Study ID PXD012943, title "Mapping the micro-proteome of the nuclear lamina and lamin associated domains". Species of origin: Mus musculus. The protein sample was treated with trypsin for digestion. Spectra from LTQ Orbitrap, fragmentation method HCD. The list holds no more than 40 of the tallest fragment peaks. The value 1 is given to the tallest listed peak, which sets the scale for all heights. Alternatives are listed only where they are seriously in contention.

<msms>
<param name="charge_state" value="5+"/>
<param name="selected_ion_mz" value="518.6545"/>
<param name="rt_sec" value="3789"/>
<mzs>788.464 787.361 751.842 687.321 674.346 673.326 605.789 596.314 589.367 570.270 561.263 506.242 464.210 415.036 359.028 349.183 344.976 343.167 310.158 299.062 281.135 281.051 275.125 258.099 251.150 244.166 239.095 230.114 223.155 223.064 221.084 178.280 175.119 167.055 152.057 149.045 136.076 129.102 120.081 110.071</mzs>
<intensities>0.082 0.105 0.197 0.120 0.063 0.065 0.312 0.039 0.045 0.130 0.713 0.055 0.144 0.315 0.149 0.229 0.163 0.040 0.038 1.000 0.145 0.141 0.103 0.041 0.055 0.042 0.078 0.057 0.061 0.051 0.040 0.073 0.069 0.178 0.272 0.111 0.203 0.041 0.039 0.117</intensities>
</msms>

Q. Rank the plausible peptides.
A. HHLDLGHNSQAYEALTQIPDSSR
Certainty: 0.99

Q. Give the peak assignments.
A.
m/z 110.071: immonium H
m/z 136.076: immonium Y
m/z 175.119: y1
m/z 223.155: int. HL-CO
m/z 230.114: int. TQ
m/z 251.150: int. HL
m/z 275.125: b2
m/z 281.135: y5++
m/z 349.183: y3
m/z 464.210: y4
m/z 506.242: b9++
m/z 561.263: y5
m/z 570.270: b10++
m/z 605.789: b11++
m/z 674.346: y6
m/z 687.321: b12++
m/z 751.842: b13++
m/z 787.361: b14++

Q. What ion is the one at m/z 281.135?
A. Ion y5++ is the peak at m/z 281.135: the last 5 residues (PDSSR), charge 2+.